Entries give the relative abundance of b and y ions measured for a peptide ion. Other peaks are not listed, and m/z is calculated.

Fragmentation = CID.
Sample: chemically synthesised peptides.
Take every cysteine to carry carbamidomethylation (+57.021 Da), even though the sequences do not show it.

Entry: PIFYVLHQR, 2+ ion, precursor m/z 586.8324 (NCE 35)
175.119/3 "y1"
211.144/22 "b2"
277.164/1 "y4++"
303.178/25 "y2"
358.213/25 "b3"
408.230/10 "y6++"
440.236/60 "y3"
481.764/92 "y7++"
521.276/28 "b4"
538.306/32 "y8++"
553.320/63 "y4"
620.344/26 "b5"
652.389/46 "y5"
733.428/22 "b6"
815.452/69 "y6"
870.487/29 "b7"
962.521/100 "y7"
998.546/14 "b8"
1075.605/3 "y8"

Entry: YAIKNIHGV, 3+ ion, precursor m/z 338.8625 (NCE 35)
118.086/1 "y1"
175.108/5 "y2"
213.129/1 "y4++"
235.108/27 "b2"
238.647/2 "b4++"
270.150/2 "y5++"
312.167/7 "y3"
334.198/1 "y6++"
348.192/1 "b3"
352.211/1 "b6++"
390.740/100 "y7++"
420.740/3 "b7++"
425.251/4 "y4"
426.259/99 "y8++"
449.251/2 "b8++"
476.287/1 "b4"
539.294/8 "y5"
590.330/1 "b5"
667.389/4 "y6"
703.414/1 "b6"
780.473/1 "y7"

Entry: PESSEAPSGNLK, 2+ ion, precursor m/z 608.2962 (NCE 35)
227.103/24 "b2"
260.197/3 "y2"
308.177/1 "y6++"
314.135/15 "b3"
374.240/2 "y3"
401.167/5 "b4"
408.217/1 "y8++"
431.261/6 "y4"
495.249/2 "y10++"
518.293/6 "y5"
530.209/19 "b5"
601.246/24 "b6"
615.346/52 "y6"
686.383/54 "y7"
698.299/3 "b7"
785.331/2 "b8"
815.426/17 "y8"
842.353/1 "b9"
902.458/24 "y9"
956.396/6 "b10"
989.490/100 "y10"
1069.480/10 "b11"
1118.532/11 "y11"

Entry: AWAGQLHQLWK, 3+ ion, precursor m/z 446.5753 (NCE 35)
147.113/1 "y1"
167.100/1 "y2++"
258.124/22 "b2"
329.161/2 "b3"
333.192/1 "y2"
356.200/1 "y5++"
382.696/1 "b7++"
386.182/1 "b4"
412.742/1 "y6++"
476.772/1 "y7++"
505.283/19 "y8++"
514.241/1 "b5"
540.801/100 "y9++"
574.335/1 "y4"
596.307/1 "b10++"
627.325/2 "b6"
633.841/7 "y10++"
711.394/1 "y5"
764.384/1 "b7"
824.478/1 "y6"
952.536/1 "y7"
1005.526/1 "b9"

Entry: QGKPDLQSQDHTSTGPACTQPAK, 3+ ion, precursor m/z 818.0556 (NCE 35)
315.203/18 "y3"
384.206/2 "b7++"
411.235/1 "b4"
436.718/3 "y8++"
443.261/1 "y4"
465.229/1 "y9++"
526.262/4 "b5"
544.309/4 "y5"
549.265/4 "b10++"
559.269/3 "y11++"
609.793/8 "y12++"
639.346/3 "b6"
668.318/3 "b12++"
678.322/30 "y13++"
704.340/16 "y6"
711.834/5 "b13++"
735.836/23 "y14++"
762.358/13 "b14++"
775.377/9 "y7"
790.869/5 "b15++"
843.381/17 "y16++"
854.437/1 "b8"
872.429/28 "y8"
907.410/9 "y17++"
929.451/38 "y9"
963.952/37 "y18++"
982.495/5 "b9"
1021.466/1 "y19++"
1030.499/17 "y10"
1069.992/100 "y20++"
1097.522/5 "b10"
1117.531/40 "y11"
1134.040/8 "y21++"
1218.578/15 "y12"
1335.629/1 "b12"
1355.637/1 "y13"
1470.664/1 "y14"

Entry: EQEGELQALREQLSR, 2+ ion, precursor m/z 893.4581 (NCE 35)
258.108/1 "b2"
262.151/1 "y2"
375.235/2 "y3"
387.151/1 "b3"
444.173/1 "b4"
451.264/1 "y7++"
486.783/3 "y8++"
503.294/16 "y4"
550.812/3 "y9++"
573.215/2 "b5"
577.794/1 "b10++"
607.354/45 "y10++"
632.336/14 "y5"
642.315/1 "b11++"
671.875/3 "y11++"
686.299/1 "b6"
700.386/100 "y12++"
706.344/2 "b12++"
764.908/9 "y13++"
788.437/3 "y6"
806.402/1 "b14++"
814.358/2 "b7"
828.937/70 "y14++"
885.395/32 "b8"
901.521/1 "y7"
972.559/4 "y8"
998.479/2 "b9"
1100.617/1 "y9"
1154.580/9 "b10"
1213.701/1 "y10"
1283.623/14 "b11"
1342.744/1 "y11"
1399.765/1 "y12"
1411.681/4 "b12"
1524.765/3 "b13"
1528.808/1 "y13"
1611.797/9 "b14"
1656.866/1 "y14"

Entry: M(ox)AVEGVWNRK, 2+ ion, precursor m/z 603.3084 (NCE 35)
219.080/20 "b2"
303.214/5 "y2"
318.148/42 "b3"
351.706/1 "y5++"
380.217/5 "y6++"
417.257/16 "y3"
444.738/11 "y7++"
447.191/16 "b4"
504.212/6 "b5"
529.791/6 "y9++"
530.256/9 "b9++"
603.281/1 "b6"
603.336/1 "y4"
702.405/13 "y5"
759.426/100 "y6"
789.360/4 "b7"
888.469/86 "y7"
903.403/1 "b8"
987.537/26 "y8"
1058.574/4 "y9"
1059.504/7 "b9"

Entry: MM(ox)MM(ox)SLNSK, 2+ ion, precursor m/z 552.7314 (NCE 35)
231.140/1 "y4++"
234.145/8 "y2"
279.083/25 "b2"
348.173/14 "y6++"
348.188/14 "y3"
410.124/8 "b3"
413.694/4 "y7++"
461.272/6 "y4"
487.211/26 "y8++"
548.304/4 "y5"
557.159/1 "b4"
644.191/2 "b5"
695.339/19 "y6"
757.275/7 "b6"
826.380/100 "y7"
871.318/6 "b7"
958.350/4 "b8"
973.415/8 "y8"

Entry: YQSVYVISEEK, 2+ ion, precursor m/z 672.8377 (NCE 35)
276.155/3 "y2"
292.129/28 "b2"
379.161/4 "b3"
405.198/2 "y3"
434.227/1 "y7++"
478.230/4 "b4"
483.761/1 "y8++"
492.230/18 "y4"
527.277/1 "y9++"
591.306/3 "y10++"
605.314/12 "y5"
641.293/4 "b5"
704.383/11 "y6"
740.361/3 "b6"
853.445/6 "b7"
867.446/45 "y7"
940.477/1 "b8"
966.514/12 "y8"
1053.546/100 "y9"
1069.520/1 "b9"
1181.605/1 "y10"
1198.563/1 "b10"

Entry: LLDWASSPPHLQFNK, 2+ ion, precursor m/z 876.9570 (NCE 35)
261.156/1 "y2"
342.202/4 "b3"
408.224/6 "y3"
442.243/2 "y7++"
490.769/1 "y8++"
528.282/3 "b4"
534.285/1 "y9++"
536.283/7 "y4"
577.801/2 "y10++"
599.319/9 "b5"
609.319/1 "b11++"
613.320/2 "y11++"
649.367/9 "y5"
673.349/1 "b12++"
686.351/4 "b6"
706.359/24 "y12++"
746.883/2 "b13++"
763.873/17 "y13++"
773.383/13 "b7"
786.426/6 "y6"
803.904/3 "b14++"
820.415/4 "y14++"
870.436/1 "b8"
883.478/3 "y7"
967.488/1 "b9"
980.531/100 "y8"
1067.563/25 "y9"
1104.547/7 "b10"
1154.595/39 "y10"
1217.631/10 "b11"
1225.632/19 "y11"
1345.690/10 "b12"
1411.712/2 "y12"
1492.758/4 "b13"
1526.739/2 "y13"
1606.801/2 "b14"
1639.823/1 "y14"

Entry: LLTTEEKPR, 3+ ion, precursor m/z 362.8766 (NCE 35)
175.119/1 "y1"
227.175/16 "b2"
265.158/4 "y4++"
272.172/1 "y2"
328.223/1 "b3"
380.203/2 "y6++"
400.267/1 "y3"
408.229/1 "b7++"
429.271/1 "b4"
430.727/100 "y7++"
456.755/1 "b8++"
487.269/16 "y8++"
529.309/1 "y4"
558.313/1 "b5"
658.352/1 "y5"
687.356/1 "b6"

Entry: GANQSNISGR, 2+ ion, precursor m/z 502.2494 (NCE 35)
175.119/10 "y1"
232.140/1 "y2"
243.109/28 "b3"
317.169/6 "y6++"
319.172/2 "y3"
371.167/22 "b4"
381.199/3 "y7++"
432.257/11 "y4"
438.220/100 "y8++"
458.199/29 "b5"
473.739/32 "y9++"
546.299/9 "y5"
572.242/2 "b6"
633.331/29 "y6"
685.326/4 "b7"
761.390/53 "y7"
772.358/3 "b8"
829.380/8 "b9"
875.433/30 "y8"
946.470/1 "y9"

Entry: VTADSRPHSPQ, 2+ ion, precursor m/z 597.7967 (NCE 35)
201.123/3 "b2"
244.129/98 "y2"
283.140/4 "y5++"
331.161/24 "y3"
361.191/1 "y6++"
387.187/18 "b4"
404.707/17 "y7++"
432.720/4 "b8++"
468.220/7 "y4"
476.236/15 "b9++"
497.739/32 "y9++"
524.762/26 "b10++"
548.263/51 "y10++"
565.273/52 "y5"
630.321/39 "b6"
721.374/8 "y6"
727.373/4 "b7"
808.406/19 "y7"
864.432/50 "b8"
923.433/9 "y8"
951.464/100 "b9"
994.470/17 "y9"
1048.517/2 "b10"

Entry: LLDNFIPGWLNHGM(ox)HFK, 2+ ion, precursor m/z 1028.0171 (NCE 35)
294.181/1 "y2"
342.202/1 "b3"
431.240/1 "y3"
456.245/2 "b4"
500.245/3 "y8++"
578.276/1 "y4"
593.285/2 "y9++"
603.314/11 "b5"
621.795/1 "y10++"
635.297/5 "y5"
670.322/8 "y11++"
716.398/9 "b6"
726.864/3 "y12++"
739.383/1 "b13++"
772.356/3 "y6"
800.398/2 "y13++"
813.451/2 "b7"
857.420/15 "y14++"
870.472/3 "b8"
881.430/4 "b15++"
886.399/6 "y7"
914.933/6 "y15++"
954.964/11 "b16++"
971.475/4 "y16++"
999.483/19 "y8"
1056.551/2 "b9"
1169.635/2 "b10"
1185.562/3 "y9"
1242.584/4 "y10"
1283.678/1 "b11"
1339.636/100 "y11"
1420.737/4 "b12"
1452.720/6 "y12"
1477.759/2 "b13"
1599.789/1 "y13"
1624.794/1 "b14"
1713.832/1 "y14"
1761.853/1 "b15"
1908.921/1 "b16"